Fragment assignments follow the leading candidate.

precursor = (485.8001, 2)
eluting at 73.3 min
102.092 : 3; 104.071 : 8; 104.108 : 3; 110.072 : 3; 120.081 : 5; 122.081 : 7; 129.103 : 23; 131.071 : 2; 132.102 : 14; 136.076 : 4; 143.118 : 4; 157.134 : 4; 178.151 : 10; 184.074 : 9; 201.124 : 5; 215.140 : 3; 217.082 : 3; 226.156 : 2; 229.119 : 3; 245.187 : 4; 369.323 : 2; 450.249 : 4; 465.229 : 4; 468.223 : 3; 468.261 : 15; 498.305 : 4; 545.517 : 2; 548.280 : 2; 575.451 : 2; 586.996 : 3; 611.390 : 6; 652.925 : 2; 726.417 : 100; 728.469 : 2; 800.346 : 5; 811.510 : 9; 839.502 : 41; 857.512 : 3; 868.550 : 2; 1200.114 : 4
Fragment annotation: 132.102 y1; 245.187 y2; 728.469 y6; 857.512 y7; 498.305 b4; 611.390 b5; 726.417 b6; 839.502 b7; 215.140 a2; 811.510 a7; 201.124 internal ID-CO; 229.119 internal ID
Suggested sequence: LERVIDLL
Certainty: 0.99
Mods: none
Cleavages seen: 6 of 7
Source protein: Ataxin-10 (ATXN10, Q9UBB4)
Taxon: Homo sapiens
Residues the ladder does not order: R3-V4

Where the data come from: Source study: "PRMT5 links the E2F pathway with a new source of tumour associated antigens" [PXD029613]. The sample was sourced from Homo sapiens. Experimental condition: strain: HCT116; material: colon cancer cells. Prep note: protease digestion skipped. Source instrument: Orbitrap Fusion Lumos.